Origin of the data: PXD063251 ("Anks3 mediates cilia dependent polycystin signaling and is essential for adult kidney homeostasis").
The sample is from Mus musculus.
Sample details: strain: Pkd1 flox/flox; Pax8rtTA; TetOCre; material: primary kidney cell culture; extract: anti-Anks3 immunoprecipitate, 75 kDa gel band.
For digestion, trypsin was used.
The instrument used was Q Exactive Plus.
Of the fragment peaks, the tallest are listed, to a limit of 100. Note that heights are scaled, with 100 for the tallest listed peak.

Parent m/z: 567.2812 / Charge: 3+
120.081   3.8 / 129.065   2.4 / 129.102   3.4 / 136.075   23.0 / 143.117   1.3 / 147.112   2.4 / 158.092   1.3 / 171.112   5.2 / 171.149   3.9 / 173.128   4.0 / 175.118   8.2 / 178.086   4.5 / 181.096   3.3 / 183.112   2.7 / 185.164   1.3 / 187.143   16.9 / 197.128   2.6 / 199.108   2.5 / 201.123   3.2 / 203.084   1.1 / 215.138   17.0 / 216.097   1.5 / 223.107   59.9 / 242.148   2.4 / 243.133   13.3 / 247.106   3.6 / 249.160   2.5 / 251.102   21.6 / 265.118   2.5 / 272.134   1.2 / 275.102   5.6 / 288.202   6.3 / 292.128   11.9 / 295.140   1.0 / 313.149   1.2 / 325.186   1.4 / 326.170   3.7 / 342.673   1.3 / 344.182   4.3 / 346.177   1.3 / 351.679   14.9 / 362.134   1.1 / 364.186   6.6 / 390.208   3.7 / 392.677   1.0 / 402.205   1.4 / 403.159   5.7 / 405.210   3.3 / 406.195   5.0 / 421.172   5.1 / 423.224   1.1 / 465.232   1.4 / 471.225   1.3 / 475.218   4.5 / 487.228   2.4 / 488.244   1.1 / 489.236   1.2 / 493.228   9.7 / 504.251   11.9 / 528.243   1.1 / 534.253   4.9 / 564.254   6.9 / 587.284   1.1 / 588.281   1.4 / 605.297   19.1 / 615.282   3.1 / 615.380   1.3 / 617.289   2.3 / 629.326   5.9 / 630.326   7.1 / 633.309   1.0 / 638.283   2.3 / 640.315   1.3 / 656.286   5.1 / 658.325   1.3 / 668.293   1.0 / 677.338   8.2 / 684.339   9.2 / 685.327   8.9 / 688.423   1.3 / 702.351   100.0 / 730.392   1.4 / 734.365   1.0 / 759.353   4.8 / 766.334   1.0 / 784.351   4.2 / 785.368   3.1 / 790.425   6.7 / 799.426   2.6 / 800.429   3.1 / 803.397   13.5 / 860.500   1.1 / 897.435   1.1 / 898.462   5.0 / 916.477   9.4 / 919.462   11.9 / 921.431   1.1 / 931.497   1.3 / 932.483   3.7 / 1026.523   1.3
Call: SYIEYQLTPTNTNR [0.99]
Calculated mass: 1698.8213 Da | Mass error: +0.3 ppm | Cleavages seen: 11 of 13 | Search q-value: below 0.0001 | Measured neutral mass: 1698.822 Da | Residues the ladder does not order: S1-Y2, T12-N13
Labelled peaks: 702.35: y6, 223.11: a2, 136.08: immonium Y, 251.10: b2, 605.30: y5, 215.14: LT internal, 187.14: LT-CO internal, 351.68: y6++, 803.40: y7, 243.13: IE internal, 504.25: y4, 292.13: YQ internal, 493.23: b4, 916.48: y8, 684.34: y6-H2O, 685.33: y6-NH3, 175.12: y1, 364.19: b3, 403.16: EYQ-H2O internal, 171.11: TP-CO internal, 656.29: b5, 421.17: EYQ internal, 406.20: YIE internal, 534.25: IEYQ internal, 475.22: b4-H2O, 784.35: b6, 390.21: y3, 181.10: TP-H2O internal, 405.21: YQL internal, 197.13: LT-H2O internal, 199.11: TP internal, 487.23: y4-NH3, 242.15: QL internal, 638.28: b5-H2O, 216.10: TN internal, 402.21: y7++, 465.23: a4, 342.67: y6-H2O++, 158.09: y1-NH3, 1026.52: y9-H2O, 346.18: b3-H2O, 272.13: y2-NH3, 313.15: PTN internal, 528.24: PTNTN internal, 897.44: b7, 587.28: y5-H2O, 766.33: b6-H2O, 295.14: PTN-H2O internal